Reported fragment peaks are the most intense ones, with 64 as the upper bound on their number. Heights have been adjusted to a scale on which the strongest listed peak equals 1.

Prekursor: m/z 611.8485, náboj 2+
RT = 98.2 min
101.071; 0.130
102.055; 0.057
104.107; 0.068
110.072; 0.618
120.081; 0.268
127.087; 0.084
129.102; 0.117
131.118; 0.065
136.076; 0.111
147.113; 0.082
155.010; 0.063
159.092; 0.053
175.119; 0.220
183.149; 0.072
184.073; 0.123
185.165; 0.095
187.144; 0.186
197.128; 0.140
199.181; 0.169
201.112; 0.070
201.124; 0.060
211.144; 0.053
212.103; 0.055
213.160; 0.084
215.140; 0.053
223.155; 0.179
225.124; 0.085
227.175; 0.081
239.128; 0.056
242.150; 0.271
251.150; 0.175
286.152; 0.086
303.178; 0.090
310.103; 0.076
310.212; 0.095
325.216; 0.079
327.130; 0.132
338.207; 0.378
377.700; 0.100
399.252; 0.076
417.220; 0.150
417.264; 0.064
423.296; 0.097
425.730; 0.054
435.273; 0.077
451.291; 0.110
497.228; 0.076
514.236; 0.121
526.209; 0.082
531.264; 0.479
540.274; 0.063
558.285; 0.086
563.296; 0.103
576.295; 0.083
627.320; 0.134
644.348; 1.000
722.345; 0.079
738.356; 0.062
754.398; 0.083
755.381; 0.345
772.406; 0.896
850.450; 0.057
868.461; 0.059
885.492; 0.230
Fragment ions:
- y_1, 175.119
- y_2, 303.178
- y_3, 417.220
- y_4, 531.264
- y_5, 644.348
- y_6, 772.406
- y_7, 885.492
- b_2, 225.124
- b_3, 338.207
- b_4, 451.291
- y_2-17, 286.152
- y_4-17, 514.236
- y_5-17, 627.320
- y_6-17, 755.381
- y_7-17, 868.461
- a_2, 197.128
- a_3, 310.212
- a_4, 423.296
- int LL-28, 199.181
- int LL, 227.175
- int LQ, 242.150
- Imm-Q, 101.071
Proposed peptide: (-17.03)-QLLLQLNNQR
Reliability: confident
Modified residues: cyclisation to pyroglutamate on the N-terminus | Molecular formula: C53H91N17O16 | Theoretical neutral mass: 1221.6830 Da | Error: -0.4 ppm | Share of listed intensity explained: 56% | Protein match: Hypermethylated in cancer 1 protein (HIC1, Q14526) | Residues: 32-41 | Precursor neutral mass: 1221.682 Da

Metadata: The sample material stems from Homo sapiens. Conditions of this sample: material: T lymphocyte nuclei; extract: TiO2 phosphopeptide enrichment; silac mix: resting vs IL-2 stimulated 5 min. Peptides were generated by digestion with trypsin. MS/MS fragmentation: HCD.